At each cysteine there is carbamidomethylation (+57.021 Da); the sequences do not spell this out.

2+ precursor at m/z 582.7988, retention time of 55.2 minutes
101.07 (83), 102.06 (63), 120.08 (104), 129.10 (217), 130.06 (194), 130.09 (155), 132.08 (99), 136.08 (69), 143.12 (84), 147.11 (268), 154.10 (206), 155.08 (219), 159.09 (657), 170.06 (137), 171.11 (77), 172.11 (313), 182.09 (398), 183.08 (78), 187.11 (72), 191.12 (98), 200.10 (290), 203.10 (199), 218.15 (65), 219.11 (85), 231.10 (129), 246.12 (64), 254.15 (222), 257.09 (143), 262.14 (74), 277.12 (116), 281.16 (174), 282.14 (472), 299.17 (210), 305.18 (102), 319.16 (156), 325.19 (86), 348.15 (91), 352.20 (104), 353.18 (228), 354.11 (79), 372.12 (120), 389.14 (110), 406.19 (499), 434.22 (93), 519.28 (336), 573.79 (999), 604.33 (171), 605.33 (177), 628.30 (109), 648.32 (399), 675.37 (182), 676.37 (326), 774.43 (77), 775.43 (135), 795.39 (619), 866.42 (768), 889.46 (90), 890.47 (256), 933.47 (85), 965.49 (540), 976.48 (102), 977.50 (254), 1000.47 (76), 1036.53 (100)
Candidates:
#1 QAVAFEISGDK, very strong
Mods: none
Elemental formula: C51H81N13O18
Calculated monoisotopic mass: 1163.5823 Da
Measured neutral mass: 1163.583 Da
Order not shown by the fragments: none
Fragment assignments: a1 at 101.07 | E immonium at 102.06 | F immonium at 120.08 | y1-18 at 129.10 | y1-17 at 130.09 | internal AV-28 at 143.12 | y1 at 147.11 | internal AV at 171.11 | a2 at 172.11 | b2-18 at 182.09 | b2-17 at 183.08 | internal AF-28 at 191.12 | b2 at 200.10 | internal AF at 219.11 | y2 at 262.14 | internal FE at 277.12 | b3-18 at 281.16 | b3-17 at 282.14 | b3 at 299.17 | y3 at 319.16 | internal AFE at 348.15 | b4-18 at 352.20 | b4-17 at 353.18 | y4 at 406.19 | y5 at 519.28 | prec-18^2 at 573.79 | b6-18 at 628.30 | y6 at 648.32 | y7 at 795.39 | y8 at 866.42 | y9 at 965.49 | b10-18 at 1000.47 | y10 at 1036.53

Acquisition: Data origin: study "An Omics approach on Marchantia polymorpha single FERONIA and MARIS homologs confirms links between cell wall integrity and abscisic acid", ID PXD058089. Origin (species): Marchantia polymorpha. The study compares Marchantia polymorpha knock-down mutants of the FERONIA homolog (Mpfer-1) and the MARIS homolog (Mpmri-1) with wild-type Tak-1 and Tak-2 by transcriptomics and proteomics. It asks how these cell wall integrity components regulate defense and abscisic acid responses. Recorded for this sample: run type: fraction series; material: thallus with rhizoids; pooled conditions: Tak-1, Tak-2, Mpfer-1, Mpmri-1; extract: strong cation exchange fractionation; fraction: SCX fraction 5. Cleaved with trypsin. Tandem mass spectra were obtained on Q Exactive Plus by means of HCD fragmentation.